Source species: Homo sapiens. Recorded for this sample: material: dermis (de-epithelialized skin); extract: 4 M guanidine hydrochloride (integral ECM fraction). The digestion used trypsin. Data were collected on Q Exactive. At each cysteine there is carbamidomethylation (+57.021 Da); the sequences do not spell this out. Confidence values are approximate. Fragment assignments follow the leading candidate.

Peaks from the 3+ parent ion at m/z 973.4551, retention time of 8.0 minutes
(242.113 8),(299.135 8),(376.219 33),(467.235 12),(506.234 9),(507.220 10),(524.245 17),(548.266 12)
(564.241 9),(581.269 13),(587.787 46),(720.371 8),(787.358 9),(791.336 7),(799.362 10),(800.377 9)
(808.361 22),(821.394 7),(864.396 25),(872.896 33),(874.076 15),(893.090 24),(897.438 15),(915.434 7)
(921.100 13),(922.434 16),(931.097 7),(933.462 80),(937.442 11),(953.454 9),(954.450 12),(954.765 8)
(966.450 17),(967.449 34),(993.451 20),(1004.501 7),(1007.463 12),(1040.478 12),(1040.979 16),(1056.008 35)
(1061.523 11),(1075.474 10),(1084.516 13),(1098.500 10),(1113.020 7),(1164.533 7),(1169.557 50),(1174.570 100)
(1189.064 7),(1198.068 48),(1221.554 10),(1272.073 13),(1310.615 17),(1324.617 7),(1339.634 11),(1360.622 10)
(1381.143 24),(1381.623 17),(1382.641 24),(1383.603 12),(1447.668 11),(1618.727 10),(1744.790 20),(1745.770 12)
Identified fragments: y4 (376.219), y6 +GD (548.266), y10 (933.462), y10++ (467.235), y11 +A (1004.501), y12 +G (1061.523), y13 +P[+15.9949] (1174.570), y13++ (587.787), y15 +GE (1360.622), y16 +S (1447.668), y18 +GN (1618.727), y20++ +PK (922.434), y23++ +PP[+15.9949]G (1056.008), y24++ +G (1084.516), y25++ +G (1113.020), y26++ +P[+15.9949] (1169.557), y27++ +G (1198.068), y29++ +PQ (1310.615), y30+++ +G (893.090), y31++ +S (1382.641), y32+++ +P (954.450), b3 +GPS (242.113), b4 +G (299.135), b6 +PQ (524.245), b7 +G (581.269), b10 +P[+15.9949]GG (808.361), b13 +PP[+15.9949]G (1075.474), b20 (1744.790), b20++ (872.896), b23++ +P[+15.9949]GA (993.451), b29++ (1272.073), y27-H2O++ (1189.064), b6-H2O (506.234), b6-NH3 (507.220), b7-NH3 (564.241), b10-NH3 (791.336), b16-H2O (1339.634), b19-H2O++ (799.362), b24-H2O++ (1040.979), parent-H2O+++ (967.449)
Rank 1: GPSGPQGP[+15.9949]GGPP[+15.9949]GPKGNSGEP[+15.9949]GAP[+15.9949]GSKGDTGAK (75%) or another sequence or form (25%)